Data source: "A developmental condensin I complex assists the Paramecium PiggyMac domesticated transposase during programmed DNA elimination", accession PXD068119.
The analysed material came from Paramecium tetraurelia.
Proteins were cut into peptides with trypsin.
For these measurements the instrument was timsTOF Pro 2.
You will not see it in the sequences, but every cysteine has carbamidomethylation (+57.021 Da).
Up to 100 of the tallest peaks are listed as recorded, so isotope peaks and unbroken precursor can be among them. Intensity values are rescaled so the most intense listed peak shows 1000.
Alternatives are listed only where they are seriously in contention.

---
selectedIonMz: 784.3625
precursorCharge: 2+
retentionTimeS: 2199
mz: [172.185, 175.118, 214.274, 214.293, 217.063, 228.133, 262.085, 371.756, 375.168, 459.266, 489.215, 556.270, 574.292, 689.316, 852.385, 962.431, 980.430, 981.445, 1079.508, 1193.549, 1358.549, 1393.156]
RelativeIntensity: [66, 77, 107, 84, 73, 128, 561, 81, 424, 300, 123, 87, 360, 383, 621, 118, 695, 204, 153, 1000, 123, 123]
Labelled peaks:
y1: 175.118
y4: 459.266
y5: 574.292
y6: 689.316
y7: 852.385
y9: 1079.508
y10: 1193.549
b2: 262.085
b3: 375.168
b4: 489.215
y8-H2O: 962.431
internal NI: 228.133
Leading candidate: M(ox)NINVQYDDGQVR [0.99]
Modifications: oxidation on M1
Chemical formula: C64H102N20O24S
Calculated monoisotopic mass: 1566.7097 Da
Mass error: +0.5 ppm
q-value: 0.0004
Protein's organism: Paramecium tetraurelia
Precursor neutral mass: 1566.710 Da